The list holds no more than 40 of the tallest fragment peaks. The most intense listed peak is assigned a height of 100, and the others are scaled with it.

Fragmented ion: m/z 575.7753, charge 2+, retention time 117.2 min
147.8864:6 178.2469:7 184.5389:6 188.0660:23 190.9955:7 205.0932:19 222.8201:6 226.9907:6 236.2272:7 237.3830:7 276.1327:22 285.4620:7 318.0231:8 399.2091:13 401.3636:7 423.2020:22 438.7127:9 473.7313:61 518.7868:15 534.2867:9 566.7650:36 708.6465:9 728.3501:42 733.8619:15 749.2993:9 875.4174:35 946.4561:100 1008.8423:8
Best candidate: RQNPTMFAW (prob. 98%)
PTMs: none; Calculated monoisotopic mass: 1149.5389 Da; Precursor neutral mass: 1149.536 Da; Order not shown by the fragments: R1-N3, P4-M6
Peak assignments: 276.13 y2; 423.20 y3; 399.21 b3; 728.35 b6; 875.42 b7; 946.46 b8; 473.73 b8²⁺; 566.77 precursor-H2O²⁺

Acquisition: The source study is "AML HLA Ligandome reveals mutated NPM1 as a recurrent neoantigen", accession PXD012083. The sample was taken from Homo sapiens. Undigested sample; no protease applied. These are CID spectra.